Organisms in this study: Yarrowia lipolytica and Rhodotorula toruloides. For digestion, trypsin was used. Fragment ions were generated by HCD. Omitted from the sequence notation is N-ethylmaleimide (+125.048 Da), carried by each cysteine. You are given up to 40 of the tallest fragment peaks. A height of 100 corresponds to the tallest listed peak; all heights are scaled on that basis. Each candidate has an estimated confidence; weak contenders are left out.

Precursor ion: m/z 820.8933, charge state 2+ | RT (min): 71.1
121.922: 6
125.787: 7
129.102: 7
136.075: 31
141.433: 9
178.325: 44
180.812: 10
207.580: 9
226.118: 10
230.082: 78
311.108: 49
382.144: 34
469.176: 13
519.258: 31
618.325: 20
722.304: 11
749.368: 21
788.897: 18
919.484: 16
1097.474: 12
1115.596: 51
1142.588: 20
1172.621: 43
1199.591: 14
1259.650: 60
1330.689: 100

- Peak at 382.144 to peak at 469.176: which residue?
  They sit 87.032 apart, and that matches serine (S) (residue mass 87.032).

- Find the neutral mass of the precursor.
  With 1.00728 as the proton mass, (m/z − 1.00728) × 2 = 1639.772 Da.

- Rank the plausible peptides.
  YM(ox)ASGPVVAMVWEGK [firm, 99%]

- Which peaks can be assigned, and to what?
  129.102 [y1-H2O], 136.075 [Imm-Y], 311.108 [b2], 382.144 [b3], 469.176 [b4], 519.258 [y4], 618.325 [y5], 749.368 [y6], 788.897 [p-CH4SO++], 919.484 [y8], 1115.596 [y10], 1172.621 [y11], 1259.650 [y12], 1330.689 [y13]

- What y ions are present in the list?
  y4, y5, y6, y8, y10, y11, y12 and y13.

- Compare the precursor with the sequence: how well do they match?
  The computed m/z is 820.8942; the error is therefore -1.1 ppm.

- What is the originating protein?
  Nucleoside diphosphate kinase (RHTO0S_15e00298g, A0A061BCH9, Rhodotorula toruloides), residues 64 to 78 (not unique: other genes encoding it, 2).